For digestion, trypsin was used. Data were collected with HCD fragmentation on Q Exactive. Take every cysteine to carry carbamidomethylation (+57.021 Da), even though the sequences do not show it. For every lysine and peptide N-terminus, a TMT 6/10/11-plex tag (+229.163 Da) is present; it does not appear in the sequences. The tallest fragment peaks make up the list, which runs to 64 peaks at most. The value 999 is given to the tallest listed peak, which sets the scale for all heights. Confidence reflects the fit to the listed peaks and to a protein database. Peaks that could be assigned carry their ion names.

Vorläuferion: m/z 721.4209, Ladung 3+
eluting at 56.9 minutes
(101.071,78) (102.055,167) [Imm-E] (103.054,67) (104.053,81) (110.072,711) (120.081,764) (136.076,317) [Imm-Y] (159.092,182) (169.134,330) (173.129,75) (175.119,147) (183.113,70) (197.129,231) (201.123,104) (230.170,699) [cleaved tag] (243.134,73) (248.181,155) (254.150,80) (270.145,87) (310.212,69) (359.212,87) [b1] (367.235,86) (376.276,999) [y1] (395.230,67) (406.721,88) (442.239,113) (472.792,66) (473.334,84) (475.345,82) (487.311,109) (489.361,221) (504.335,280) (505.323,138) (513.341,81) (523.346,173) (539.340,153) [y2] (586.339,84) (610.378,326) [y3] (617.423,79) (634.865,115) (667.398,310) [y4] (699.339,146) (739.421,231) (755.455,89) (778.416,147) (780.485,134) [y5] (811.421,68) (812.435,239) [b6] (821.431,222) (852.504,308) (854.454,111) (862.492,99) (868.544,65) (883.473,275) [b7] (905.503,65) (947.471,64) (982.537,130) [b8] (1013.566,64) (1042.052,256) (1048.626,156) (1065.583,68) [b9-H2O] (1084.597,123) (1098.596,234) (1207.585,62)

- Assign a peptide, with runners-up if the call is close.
  EPGEGLAVTVSLIGAYK [99%]

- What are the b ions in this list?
  b1, b6, b7 and b8.

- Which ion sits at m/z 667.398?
  Assignment for m/z 667.398: y4, i.e. the last 4 residues (GAYK), charge 1+.